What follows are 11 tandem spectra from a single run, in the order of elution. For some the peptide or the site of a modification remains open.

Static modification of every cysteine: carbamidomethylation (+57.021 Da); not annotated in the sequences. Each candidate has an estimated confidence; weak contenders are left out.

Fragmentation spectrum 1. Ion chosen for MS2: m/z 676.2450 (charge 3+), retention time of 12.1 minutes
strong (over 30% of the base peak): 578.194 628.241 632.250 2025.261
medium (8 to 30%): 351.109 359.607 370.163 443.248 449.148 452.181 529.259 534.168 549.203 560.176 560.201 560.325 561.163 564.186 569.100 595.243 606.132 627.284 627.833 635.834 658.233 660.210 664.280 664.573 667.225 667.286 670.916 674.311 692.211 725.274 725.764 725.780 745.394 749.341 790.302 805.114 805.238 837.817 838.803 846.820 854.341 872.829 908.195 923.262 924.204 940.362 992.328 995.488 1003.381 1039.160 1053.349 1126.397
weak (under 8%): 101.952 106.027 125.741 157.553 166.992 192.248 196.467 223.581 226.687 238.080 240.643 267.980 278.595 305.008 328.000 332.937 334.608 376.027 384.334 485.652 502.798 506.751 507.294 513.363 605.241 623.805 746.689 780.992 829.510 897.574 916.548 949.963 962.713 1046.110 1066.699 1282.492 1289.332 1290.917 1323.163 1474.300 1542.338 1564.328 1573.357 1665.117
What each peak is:
632.250	y10 2+
725.274	y12 2+ +GE
846.820	y14 2+ +NE
449.148	b4
578.194	b5 +E
1126.397	b11
837.817	y14-H2O 2+
560.176	b5-H2O
561.163	b5-NH3
725.780	y12 2+ isotope
Best match: SSCNEGESSSTSY(+79.97)MHQR
Conf.: 0.90
Mods: phosphorylation on Y13; Backbone bonds with an ion: 5 of 16; Protein's organism: Homo sapiens

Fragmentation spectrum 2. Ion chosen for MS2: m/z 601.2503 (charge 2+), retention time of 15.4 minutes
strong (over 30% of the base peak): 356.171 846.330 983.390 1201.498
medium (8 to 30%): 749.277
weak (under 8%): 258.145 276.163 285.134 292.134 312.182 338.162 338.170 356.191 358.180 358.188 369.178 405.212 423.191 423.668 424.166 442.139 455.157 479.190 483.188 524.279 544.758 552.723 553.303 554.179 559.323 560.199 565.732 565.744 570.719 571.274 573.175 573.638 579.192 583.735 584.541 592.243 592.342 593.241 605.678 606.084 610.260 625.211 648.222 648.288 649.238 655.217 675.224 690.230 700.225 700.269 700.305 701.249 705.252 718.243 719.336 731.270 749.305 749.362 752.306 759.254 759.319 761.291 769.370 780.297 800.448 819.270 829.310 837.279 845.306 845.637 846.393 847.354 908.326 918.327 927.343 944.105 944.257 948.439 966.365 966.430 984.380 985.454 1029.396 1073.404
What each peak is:
648.222	y4
749.277	y5 +T
846.330	y6 +P
423.668	y6 2+
983.390	y7 +H
565.732	y8 2+ +F
356.171	b3 +AFH
258.145	y2-H2O
731.270	y5-H2O
829.310	y6-NH3
966.365	y7-NH3
483.188	y7-H2O 2+
338.162	b3-H2O
592.243	p-H2O 2+
1201.498	p
285.134	internal-FH
442.139	internal-PTY(+79.97)
700.225	internal-PTY(+79.97)EE
Best match: AFHPTY(+79.97)EEK
Conf.: 0.99
Mods: phosphorylation on Y6; Backbone bonds with an ion: 5 of 8; Protein's organism: Homo sapiens

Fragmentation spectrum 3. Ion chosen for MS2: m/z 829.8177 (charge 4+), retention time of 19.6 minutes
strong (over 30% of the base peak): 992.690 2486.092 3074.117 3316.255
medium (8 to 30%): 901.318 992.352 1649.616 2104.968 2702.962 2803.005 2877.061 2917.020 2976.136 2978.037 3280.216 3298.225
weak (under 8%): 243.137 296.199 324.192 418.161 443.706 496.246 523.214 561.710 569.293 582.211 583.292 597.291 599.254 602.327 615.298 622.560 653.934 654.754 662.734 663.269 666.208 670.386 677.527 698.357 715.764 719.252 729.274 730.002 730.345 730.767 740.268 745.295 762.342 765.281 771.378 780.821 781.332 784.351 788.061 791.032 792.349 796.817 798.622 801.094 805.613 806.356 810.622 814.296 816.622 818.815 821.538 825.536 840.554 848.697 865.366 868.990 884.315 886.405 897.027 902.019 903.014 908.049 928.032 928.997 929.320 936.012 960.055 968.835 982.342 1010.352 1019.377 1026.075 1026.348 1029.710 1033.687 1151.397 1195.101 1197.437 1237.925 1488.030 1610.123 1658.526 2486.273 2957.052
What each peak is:
583.292	y5
771.378	y7 +TS
886.405	y8 +D
443.706	y8 2+
901.318	y24 3+
2803.005	y25 +T
1488.030	y27 2+ +GD
992.352	y27 3+
3074.117	y28 +V
243.137	b2 +EL
615.298	b6
1151.397	b21 2+
2877.061	y27-H3PO4
2957.052	y27-H2O
2976.136	y28-H3PO4
324.192	b3-H2O
496.246	b5-H2O
597.291	b6-H2O
3316.255	p
Best match: ELVGDTGS(+79.97)QEGDHEPSGS(+79.97)ETEEDTSSSPHR
Conf.: 0.25
Could also be: ELVGDTGS(+79.97)QEGDHEPS(+79.97)GSETEEDTSSSPHR (confidence 0.20); ELVGDTGSQEGDHEPS(+79.97)GS(+79.97)ETEEDTSSSPHR (confidence 0.15); ELVGDTGS(+79.97)QEGDHEPSGSET(+79.97)EEDTSSSPHR (confidence 0.10)
The doubt is over which residue is modified.

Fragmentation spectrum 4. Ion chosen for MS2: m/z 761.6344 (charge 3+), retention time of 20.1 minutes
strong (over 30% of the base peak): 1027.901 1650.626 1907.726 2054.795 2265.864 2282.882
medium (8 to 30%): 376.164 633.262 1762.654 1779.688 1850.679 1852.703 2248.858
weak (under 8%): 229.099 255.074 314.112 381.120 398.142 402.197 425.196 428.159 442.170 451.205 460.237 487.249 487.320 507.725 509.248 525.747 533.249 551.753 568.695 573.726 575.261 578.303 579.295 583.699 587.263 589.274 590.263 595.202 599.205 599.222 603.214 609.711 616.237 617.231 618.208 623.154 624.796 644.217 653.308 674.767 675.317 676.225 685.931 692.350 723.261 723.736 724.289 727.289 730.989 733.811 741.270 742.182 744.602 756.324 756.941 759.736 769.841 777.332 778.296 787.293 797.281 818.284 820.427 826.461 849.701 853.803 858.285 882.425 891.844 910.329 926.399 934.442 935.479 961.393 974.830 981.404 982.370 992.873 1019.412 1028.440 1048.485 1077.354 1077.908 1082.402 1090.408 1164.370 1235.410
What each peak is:
578.303	y4
692.350	y5 +N
934.442	y7 +NQ
1048.485	y8 +N
624.796	y10 2+ +EA
653.308	y11 2+ +G
1077.908	y17 2+
818.284	b6
1164.370	b9 +CGE
1235.410	b10 +A
618.208	b10 2+
1852.703	b15
675.317	y5-NH3
402.197	y6-NH3 2+
551.753	y9-NH3 2+
723.261	b12-H2O 2+
723.736	b12-NH3 2+
982.370	b16-NH3 2+
Best match: KEY(+79.97)MDACGEANNQNFQQR
Conf.: 0.90
Mods: phosphorylation on Y3; Backbone bonds with an ion: 10 of 17; Protein's organism: Homo sapiens

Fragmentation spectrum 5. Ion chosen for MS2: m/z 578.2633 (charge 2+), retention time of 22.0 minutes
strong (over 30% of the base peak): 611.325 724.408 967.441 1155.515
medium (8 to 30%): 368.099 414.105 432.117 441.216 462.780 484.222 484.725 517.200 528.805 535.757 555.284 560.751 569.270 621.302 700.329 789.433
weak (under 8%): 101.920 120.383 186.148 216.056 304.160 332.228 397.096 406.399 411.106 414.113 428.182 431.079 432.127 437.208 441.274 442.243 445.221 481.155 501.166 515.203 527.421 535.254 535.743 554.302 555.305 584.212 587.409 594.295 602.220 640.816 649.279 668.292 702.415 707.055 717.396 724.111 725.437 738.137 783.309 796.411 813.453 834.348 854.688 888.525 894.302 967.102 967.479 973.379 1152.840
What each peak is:
304.160	y2 +ER
441.216	y3 +H
554.302	y4 +I
611.325	y5 +G
724.408	y6 +L
967.441	y7 +Y(+79.97)
484.222	y7 2+
432.117	b3 +STY(+79.97)
602.220	b5 +LG
594.295	y5-NH3
414.105	b3-H2O
584.212	b5-H2O
834.348	b7-H2O
1155.515	p
Best match: STY(+79.97)LGIHER
Conf.: 0.99
Mods: phosphorylation on Y3; Backbone bonds with an ion: 6 of 8; Protein's organism: Homo sapiens

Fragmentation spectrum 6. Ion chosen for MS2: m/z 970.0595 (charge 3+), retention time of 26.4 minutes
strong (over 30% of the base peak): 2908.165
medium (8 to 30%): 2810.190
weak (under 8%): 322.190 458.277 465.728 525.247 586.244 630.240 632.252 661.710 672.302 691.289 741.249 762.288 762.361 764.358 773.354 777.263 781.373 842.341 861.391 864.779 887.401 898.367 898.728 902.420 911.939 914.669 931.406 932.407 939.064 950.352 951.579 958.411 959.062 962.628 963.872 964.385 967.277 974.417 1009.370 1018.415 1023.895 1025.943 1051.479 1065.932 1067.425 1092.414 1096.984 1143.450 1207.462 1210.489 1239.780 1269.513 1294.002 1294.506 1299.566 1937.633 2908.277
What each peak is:
322.190	y2 +FR
762.361	y6
465.728	y8 2+ +PA
781.373	y14 2+
1025.943	y18 2+
691.289	b7
1294.002	b24 2+
586.244	b6-H2O
964.385	p-NH3 3+
1294.506	b24 2+ isotope
Best match: VDSSTNSS(+79.97)PS(+79.97)PQQSESLSPAHTSDFR
Conf.: 0.20
Could also be: VDSSTNSSPS(+79.97)PQQSESLS(+79.97)PAHTSDFR (confidence 0.10); VDSSTNSS(+79.97)PSPQQSESLS(+79.97)PAHTSDFR (confidence 0.05)
The doubt is over which residue is modified.

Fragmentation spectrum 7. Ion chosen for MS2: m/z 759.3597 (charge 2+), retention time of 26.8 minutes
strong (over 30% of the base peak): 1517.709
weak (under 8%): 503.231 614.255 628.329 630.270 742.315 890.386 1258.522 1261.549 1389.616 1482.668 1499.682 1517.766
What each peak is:
503.231	y3 +Y(+79.97)LK
890.386	y6 +MQQ
1261.549	y9 +EEL
1389.616	y10 +Q
628.329	b5
1258.522	b9
614.255	y4-NH3
742.315	y5-NH3
1517.709	p
Best match: KQEELMQQY(+79.97)LK
Conf.: 0.90
Mods: phosphorylation on Y9; Backbone bonds with an ion: 5 of 10; Protein's organism: Homo sapiens

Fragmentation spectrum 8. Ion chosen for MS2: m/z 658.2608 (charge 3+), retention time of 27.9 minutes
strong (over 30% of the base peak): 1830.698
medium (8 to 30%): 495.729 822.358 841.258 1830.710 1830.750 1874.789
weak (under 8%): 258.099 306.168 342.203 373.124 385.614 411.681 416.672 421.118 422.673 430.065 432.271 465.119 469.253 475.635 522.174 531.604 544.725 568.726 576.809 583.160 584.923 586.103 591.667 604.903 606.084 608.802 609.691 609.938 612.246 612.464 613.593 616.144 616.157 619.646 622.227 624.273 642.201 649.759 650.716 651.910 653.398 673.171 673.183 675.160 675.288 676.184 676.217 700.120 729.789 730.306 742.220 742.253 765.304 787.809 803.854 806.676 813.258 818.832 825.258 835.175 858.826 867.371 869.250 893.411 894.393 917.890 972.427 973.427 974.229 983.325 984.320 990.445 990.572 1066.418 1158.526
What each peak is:
675.288	y4
822.358	y5 +F
411.681	y5 2+
990.445	y7 +PA
495.729	y7 2+
1158.526	y9 +PA
729.789	y11 2+ +Y(+79.97)G
1830.698	y14 +PCD
983.325	b9
972.427	y7-H2O
973.427	y7-NH3
858.826	y13-NH3 2+
616.144	internal-PCDY(+79.97)
673.171	internal-PCDY(+79.97)G
Best match: AAPCDY(+79.97)GPAPAFY(+79.97)REK
Conf.: 0.90
Mods: phosphorylation on Y6 and phosphorylation on Y13; Backbone bonds with an ion: 6 of 15; Protein's organism: Homo sapiens

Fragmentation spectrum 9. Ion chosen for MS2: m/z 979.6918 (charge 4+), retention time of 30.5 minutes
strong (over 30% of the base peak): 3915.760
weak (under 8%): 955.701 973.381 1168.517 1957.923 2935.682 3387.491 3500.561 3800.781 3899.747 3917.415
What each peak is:
3387.491	y31
3500.561	y32 +L
1957.923	b19
3915.760	p
Best match: SGSALLQSQSSTEDPKDEPAELKPDSEDLSSQSS(+79.97)ASK
Conf.: 0.05
Could also be: SGSALLQSQSSTEDPKDEPAELKPDSEDLSSQS(+79.97)SASK (confidence 0.05); SGSALLQSQSSTEDPKDEPAELKPDSEDLSS(+79.97)QSSASK (confidence 0.05); SGSALLQSQSSTEDPKDEPAELKPDSEDLSSQSSAS(+79.97)K (confidence 0.05)
The doubt is over which residue is modified.

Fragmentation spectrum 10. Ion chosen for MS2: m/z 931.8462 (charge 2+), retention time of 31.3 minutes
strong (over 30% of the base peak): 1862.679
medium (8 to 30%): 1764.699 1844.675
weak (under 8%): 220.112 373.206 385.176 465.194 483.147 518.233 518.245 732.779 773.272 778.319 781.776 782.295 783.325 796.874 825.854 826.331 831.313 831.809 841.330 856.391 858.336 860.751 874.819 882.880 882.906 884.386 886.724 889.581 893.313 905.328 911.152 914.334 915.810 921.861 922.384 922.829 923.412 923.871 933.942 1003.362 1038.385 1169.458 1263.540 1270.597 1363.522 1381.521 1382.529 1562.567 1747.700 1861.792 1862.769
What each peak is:
518.233	y3 +Y(+79.97)KK
778.319	y5 +EM
1038.385	y7 +ME
1169.458	y8 +M
1381.521	y10 +PD
1562.567	y11 +T(+79.97)
781.776	y11 2+
831.313	y12 2+ +V
874.819	y13 2+ +S
1363.522	y10-H2O
732.779	y11-H3PO4 2+
773.272	y11-NH3 2+
858.336	b8-H3PO4
922.829	p-H2O 2+
1862.679	p
831.809	y12 2+ isotope
1382.529	y10 isotope
Best match: NSVT(+79.97)PDMMEEMY(+79.97)KK
Conf.: 0.90
Mods: phosphorylation on T4 and phosphorylation on Y12; Backbone bonds with an ion: 8 of 13; Protein's organism: Homo sapiens

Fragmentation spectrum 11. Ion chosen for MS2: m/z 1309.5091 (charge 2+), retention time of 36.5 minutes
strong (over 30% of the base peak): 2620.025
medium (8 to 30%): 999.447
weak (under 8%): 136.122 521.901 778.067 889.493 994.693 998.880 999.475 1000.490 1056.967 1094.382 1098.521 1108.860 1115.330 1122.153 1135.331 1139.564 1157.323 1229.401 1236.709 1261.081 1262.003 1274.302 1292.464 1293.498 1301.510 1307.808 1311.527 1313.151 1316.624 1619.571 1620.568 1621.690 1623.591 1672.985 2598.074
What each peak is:
999.447	y10
1098.521	y11 +V
1619.571	b12
Best match: YPEDDPDY(+79.97)CVWVPPEGQSGDGR
Conf.: 0.55

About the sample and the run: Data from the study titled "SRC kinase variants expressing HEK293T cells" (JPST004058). The sample was taken from Homo sapiens. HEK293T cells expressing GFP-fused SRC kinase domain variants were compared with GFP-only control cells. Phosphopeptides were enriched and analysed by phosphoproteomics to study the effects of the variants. The sample: strain: HEK293T; material: cell lysate; extract: TiO2 phosphopeptide enrichment. Digested with trypsin.